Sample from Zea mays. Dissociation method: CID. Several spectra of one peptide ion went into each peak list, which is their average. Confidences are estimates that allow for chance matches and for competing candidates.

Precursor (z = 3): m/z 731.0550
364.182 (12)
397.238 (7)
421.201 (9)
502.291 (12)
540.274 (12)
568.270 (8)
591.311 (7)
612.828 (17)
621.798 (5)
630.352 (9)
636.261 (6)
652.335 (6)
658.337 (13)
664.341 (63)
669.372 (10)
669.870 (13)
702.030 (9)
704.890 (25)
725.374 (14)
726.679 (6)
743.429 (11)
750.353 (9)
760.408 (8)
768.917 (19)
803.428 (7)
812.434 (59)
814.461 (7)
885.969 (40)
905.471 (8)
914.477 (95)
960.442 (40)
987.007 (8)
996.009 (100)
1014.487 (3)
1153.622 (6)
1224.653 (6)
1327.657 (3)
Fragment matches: [(502.29, "y5"), (630.35, "y6"), (743.43, "y7"), (814.46, "y8"), (1153.62, "y11"), (1224.65, "y12"), (612.83, "y12++"), (669.37, "y13++"), (704.89, "y14++"), (768.92, "y15++"), (812.43, "y16++"), (885.97, "y17++"), (914.48, "y18++"), (996.01, "y19++"), (664.34, "y19+++"), (702.03, "y20+++"), (364.18, "b3"), (421.20, "b4"), (568.27, "b5"), (760.41, "y15-NH3++"), (803.43, "y16-H2O++"), (905.47, "y18-H2O++"), (987.01, "y19-H2O++"), (1014.49, "b20-NH3++"), (540.27, "a5"), (725.37, "p-NH3+++"), (669.87, "y13++ isotope")]
Hits: {"SLYGFSQAIATHTALQGLQGK": "99%"}
Chemical formula: C98H155N27O30 | Matched intensity: 85% | Cleavages seen: 14 of 20 | Order not shown by the fragments: T11-T13, G17-K21